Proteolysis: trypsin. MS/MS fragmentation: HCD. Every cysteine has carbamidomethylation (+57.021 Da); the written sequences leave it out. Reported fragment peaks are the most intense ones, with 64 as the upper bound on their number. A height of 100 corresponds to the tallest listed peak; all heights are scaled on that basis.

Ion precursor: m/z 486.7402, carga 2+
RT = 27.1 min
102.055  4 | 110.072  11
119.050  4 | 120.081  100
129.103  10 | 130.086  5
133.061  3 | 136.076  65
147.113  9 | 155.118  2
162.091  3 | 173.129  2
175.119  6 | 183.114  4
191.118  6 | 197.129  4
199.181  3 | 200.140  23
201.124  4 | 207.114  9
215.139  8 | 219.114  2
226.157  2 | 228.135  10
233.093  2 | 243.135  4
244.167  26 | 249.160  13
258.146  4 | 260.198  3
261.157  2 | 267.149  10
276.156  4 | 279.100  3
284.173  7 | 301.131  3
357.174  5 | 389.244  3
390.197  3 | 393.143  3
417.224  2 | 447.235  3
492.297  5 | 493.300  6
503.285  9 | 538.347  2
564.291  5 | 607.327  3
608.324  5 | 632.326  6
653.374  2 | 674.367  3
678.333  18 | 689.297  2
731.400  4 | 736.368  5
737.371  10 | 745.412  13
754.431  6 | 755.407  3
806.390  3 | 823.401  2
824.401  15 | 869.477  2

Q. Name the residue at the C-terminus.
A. Arginine, symbol R.

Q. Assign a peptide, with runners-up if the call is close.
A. FFNFQNR
Conf.: 95%
Other candidates: none found

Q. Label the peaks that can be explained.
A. imm(F) (120.081), y1 (175.119), a2 (267.149), y3 (417.224), y4 (564.291), y5 (678.333)

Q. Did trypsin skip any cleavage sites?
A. Count: 0.

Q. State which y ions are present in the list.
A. y1, y3, y4 and y5.

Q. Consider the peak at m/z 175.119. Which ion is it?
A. The ion at m/z 175.119 is y1, corresponding to the last residue (R), charge 1+.

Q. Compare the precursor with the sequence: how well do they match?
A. Taking 486.7380 as the calculated m/z, the error equals +4.6 ppm.